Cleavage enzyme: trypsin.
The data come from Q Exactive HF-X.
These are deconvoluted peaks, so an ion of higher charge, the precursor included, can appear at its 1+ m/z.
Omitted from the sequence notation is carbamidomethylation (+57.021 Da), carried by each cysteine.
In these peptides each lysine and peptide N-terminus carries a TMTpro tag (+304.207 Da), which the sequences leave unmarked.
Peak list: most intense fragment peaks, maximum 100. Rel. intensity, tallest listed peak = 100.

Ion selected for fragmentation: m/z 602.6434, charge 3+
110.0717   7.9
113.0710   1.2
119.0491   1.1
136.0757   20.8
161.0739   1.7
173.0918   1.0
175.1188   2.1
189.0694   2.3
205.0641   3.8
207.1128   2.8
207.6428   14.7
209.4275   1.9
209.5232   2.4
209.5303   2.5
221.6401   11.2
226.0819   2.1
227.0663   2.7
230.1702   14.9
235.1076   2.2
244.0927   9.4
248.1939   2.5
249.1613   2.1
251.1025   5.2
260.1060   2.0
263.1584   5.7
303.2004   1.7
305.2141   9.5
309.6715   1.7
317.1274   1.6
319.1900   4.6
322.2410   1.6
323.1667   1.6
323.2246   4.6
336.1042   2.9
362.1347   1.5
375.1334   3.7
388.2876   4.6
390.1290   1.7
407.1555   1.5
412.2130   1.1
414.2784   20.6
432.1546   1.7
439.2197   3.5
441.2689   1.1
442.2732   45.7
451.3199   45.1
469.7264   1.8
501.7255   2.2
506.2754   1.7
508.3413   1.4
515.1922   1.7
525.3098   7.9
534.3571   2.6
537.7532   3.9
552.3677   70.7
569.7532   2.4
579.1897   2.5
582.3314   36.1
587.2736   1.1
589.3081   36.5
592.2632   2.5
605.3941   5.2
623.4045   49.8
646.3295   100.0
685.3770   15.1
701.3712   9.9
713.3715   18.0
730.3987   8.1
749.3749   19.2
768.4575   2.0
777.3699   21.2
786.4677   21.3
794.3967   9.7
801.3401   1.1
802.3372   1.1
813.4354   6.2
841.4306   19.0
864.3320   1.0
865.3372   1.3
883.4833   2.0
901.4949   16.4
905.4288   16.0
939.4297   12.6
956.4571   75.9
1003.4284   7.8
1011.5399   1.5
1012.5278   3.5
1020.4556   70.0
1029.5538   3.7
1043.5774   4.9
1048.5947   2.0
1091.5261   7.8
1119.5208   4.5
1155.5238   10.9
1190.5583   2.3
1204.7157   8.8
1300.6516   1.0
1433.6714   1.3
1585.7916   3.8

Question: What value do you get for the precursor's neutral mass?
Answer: The calculation (m/z − 1.00728) × 3 returns 1804.908 Da.

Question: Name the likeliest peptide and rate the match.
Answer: HM[Oxidation]GMQDYATK - confident

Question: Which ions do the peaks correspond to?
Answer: 110.0717 -> imm H, 136.0757 -> imm Y, 161.0739 -> internal GM-CO, 173.0918 -> internal AT, 189.0694 -> internal GM, 205.0641 -> internal M[Oxidation]G, 207.1128 -> internal YA-CO, 221.6401 -> b1 2+, 235.1076 -> internal YA, 244.0927 -> internal QD, 260.1060 -> internal MQ, 303.2004 -> y3-H2O 2+, 305.2141 -> tag ion, 317.1274 -> internal GMQ, 336.1042 -> internal M[Oxidation]GM, 375.1334 -> internal MQD, 407.1555 -> internal QDY, 414.2784 -> a1, 432.1546 -> internal GMQD, 442.2732 -> b1, 451.3199 -> y1, 501.7255 -> b6-H2O 2+, 506.2754 -> y6-H2O 2+, 525.3098 -> b2-CH4SO, 534.3571 -> y2-H2O, 552.3677 -> y2, 582.3314 -> b3-CH4SO, 589.3081 -> b2, 592.2632 -> b7 2+, 605.3941 -> y3-H2O, 623.4045 -> y3, 646.3295 -> b3, 713.3715 -> b4-CH4SO, 749.3749 -> a4, 768.4575 -> y4-H2O, 777.3699 -> b4, 786.4677 -> y4, 841.4306 -> b5-CH4SO, 883.4833 -> y5-H2O, 901.4949 -> y5, 905.4288 -> b5, 956.4571 -> b6-CH4SO, 1003.4284 -> b6-NH3, 1011.5399 -> y6-H2O, 1012.5278 -> y6-NH3, 1020.4556 -> b6, 1029.5538 -> y6, 1119.5208 -> b7-CH4SO, 1190.5583 -> b8-CH4SO, 1300.6516 -> y9-CH4SO

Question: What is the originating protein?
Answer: Isocitrate dehydrogenase [NAD] subunit, mitochondrial (IDH3A, A0A9F3QTZ4), residues 317 to 326.

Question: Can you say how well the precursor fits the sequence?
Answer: Calculated m/z 602.6439 implies an error of -0.7 ppm.